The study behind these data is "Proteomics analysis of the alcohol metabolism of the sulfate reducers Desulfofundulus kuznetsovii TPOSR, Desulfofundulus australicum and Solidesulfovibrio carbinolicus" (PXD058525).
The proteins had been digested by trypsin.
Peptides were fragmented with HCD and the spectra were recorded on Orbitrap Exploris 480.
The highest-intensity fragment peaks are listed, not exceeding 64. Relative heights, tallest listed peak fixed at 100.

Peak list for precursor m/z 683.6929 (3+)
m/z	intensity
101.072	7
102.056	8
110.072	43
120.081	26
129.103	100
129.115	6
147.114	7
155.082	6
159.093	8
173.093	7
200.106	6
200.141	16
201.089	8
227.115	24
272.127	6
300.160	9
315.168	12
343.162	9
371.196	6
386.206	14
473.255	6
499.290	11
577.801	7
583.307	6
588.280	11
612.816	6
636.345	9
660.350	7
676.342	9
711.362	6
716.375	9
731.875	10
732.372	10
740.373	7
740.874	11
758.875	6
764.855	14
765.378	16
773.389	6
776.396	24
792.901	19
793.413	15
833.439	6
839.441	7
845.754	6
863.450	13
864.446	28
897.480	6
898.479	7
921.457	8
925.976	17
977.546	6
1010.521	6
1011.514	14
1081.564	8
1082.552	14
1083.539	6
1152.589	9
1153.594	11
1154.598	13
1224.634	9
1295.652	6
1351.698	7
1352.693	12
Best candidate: AKDAIAQGAAAAFFKDVFHA [99%]
Mods: none
Chemical formula: C95H141N25O26
Bond coverage: 14 of 19
Protein: Anthranilate phosphoribosyltransferase (trpD, A0A4P6HNZ5)
Position in protein: 317-336
Precursor neutral mass: 2048.057 Da
Stretches of unproven order: A1-K2, G8-A10, V17-F18, H19-A20
Identified fragments:
101.072	7	Imm-Q
102.056	8	unassigned
110.072	43	Imm-H
120.081	26	Imm-F
129.103	100	unassigned
129.115	6	unassigned
147.114	7	unassigned
155.082	6	unassigned
159.093	8	unassigned
173.093	7	unassigned
200.106	6	GAA internal
200.141	16	b2
201.089	8	unassigned
227.115	24	y2
272.127	6	unassigned
300.160	9	DAI internal
315.168	12	b3
343.162	9	unassigned
371.196	6	DAIA internal
386.206	14	b4
473.255	6	y4
499.290	11	b5
577.801	7	unassigned
583.307	6	unassigned
588.280	11	y5
612.816	6	unassigned
636.345	9	unassigned
660.350	7	unassigned
676.342	9	y13++
711.362	6	unassigned
716.375	9	y6
731.875	10	unassigned
732.372	10	unassigned
740.373	7	y14++
740.874	11	y14++ isotope
758.875	6	unassigned
764.855	14	unassigned
765.378	16	unassigned
773.389	6	unassigned
776.396	24	unassigned
792.901	19	unassigned
793.413	15	unassigned
833.439	6	unassigned
839.441	7	unassigned
845.754	6	unassigned
863.450	13	y7
864.446	28	unassigned
897.480	6	b10
898.479	7	b10 isotope
921.457	8	unassigned
925.976	17	unassigned
977.546	6	unassigned
1010.521	6	y8
1011.514	14	unassigned
1081.564	8	y9
1082.552	14	unassigned
1083.539	6	unassigned
1152.589	9	y10
1153.594	11	y10 isotope
1154.598	13	y10 2nd isotope
1224.634	9	unassigned
1295.652	6	unassigned
1351.698	7	y13
1352.693	12	unassigned